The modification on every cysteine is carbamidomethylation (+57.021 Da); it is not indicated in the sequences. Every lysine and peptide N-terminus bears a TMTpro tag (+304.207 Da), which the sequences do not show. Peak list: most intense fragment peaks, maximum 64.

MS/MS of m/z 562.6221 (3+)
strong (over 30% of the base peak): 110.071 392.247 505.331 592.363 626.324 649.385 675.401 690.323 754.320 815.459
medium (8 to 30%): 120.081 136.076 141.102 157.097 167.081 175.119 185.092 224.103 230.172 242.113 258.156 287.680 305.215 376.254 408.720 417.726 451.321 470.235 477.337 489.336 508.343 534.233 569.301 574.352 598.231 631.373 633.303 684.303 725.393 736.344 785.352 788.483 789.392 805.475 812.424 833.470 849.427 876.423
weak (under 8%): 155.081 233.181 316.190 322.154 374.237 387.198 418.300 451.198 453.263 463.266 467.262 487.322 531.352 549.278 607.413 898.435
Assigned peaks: 175.12 (y1 +R), 322.15 (y2 +M[Oxidation]), 451.20 (y3 +E), 598.23 (y4 +M[Oxidation]), 754.32 (y6 +GV), 392.25 (b1 +S), 505.33 (b2 +I), 592.36 (b3 +S), 649.39 (b4 +G), 833.47 (b6 +PS), 258.16 (y2-64), 387.20 (y3-64), 534.23 (y4-64), 633.30 (y5-64), 690.32 (y6-64), 789.39 (y7-64), 876.42 (y8-64), 487.32 (b2-18), 574.35 (b3-18), 631.37 (b4-18), 815.46 (b6-18), 477.34 (a2), 805.48 (a6), 224.10 (int SGP-18), 242.11 (int SGP), 305.22 (tag ion)
Potential peptides:
  SISGPSVGVM[Oxidation]EM[Oxidation]R (near certain)
PTMs: oxidation on M10 and oxidation on M12 | Chemical formula: C63[13C]7H121N17[15N]2O24S2 | Calculated mass: 1684.8449 Da | Matched intensity: 55% | Bonds covered: 10 of 12 | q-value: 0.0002 | Protein match: Nucleoporin NUP35 (NUP35, Q8NFH5) | Location: 53-65 | Organism: Homo sapiens | Measured neutral mass: 1684.844 Da

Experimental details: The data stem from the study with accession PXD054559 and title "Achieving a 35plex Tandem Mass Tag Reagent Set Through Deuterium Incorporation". The sample was prepared from Homo sapiens. The sample: material: cells. The peptides result from digestion with trypsin. Fragmented by HCD.